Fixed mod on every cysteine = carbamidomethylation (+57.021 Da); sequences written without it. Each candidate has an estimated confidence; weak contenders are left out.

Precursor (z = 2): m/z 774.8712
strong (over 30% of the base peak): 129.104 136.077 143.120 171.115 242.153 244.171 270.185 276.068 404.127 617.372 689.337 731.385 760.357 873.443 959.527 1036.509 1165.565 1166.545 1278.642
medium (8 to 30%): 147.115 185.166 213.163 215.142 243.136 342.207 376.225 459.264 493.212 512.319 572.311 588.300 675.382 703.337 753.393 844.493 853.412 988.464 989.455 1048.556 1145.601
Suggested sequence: CDQWDNLGALTQK - secure, 99%
Modified residues: only the fixed ones
Molecular formula: C65H101N19O23S
Theoretical neutral mass: 1547.7038 Da
Precursor mass error: +15.5 ppm
Backbone bonds with an ion: 7 of 12
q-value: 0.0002
From protein: Alpha-actinin-1 (ACTN1, P12814)
Protein's organism: Homo sapiens
Measured neutral mass: 1547.728 Da
Order not shown by the fragments: C1-D2, N6-L7, G8-L10, T11-Q12
Peak identities: y1-H2O 129.104, y1 147.115, b2 276.068, y3 376.225, b3 404.127, y6 617.372, y8 844.493, y9 959.527, y10 1145.601

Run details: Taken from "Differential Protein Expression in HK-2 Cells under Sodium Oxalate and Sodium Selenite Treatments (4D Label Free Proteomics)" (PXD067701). The sample was sourced from Homo sapiens. For digestion, trypsin was used. Spectra were recorded on Q Exactive using HCD fragmentation.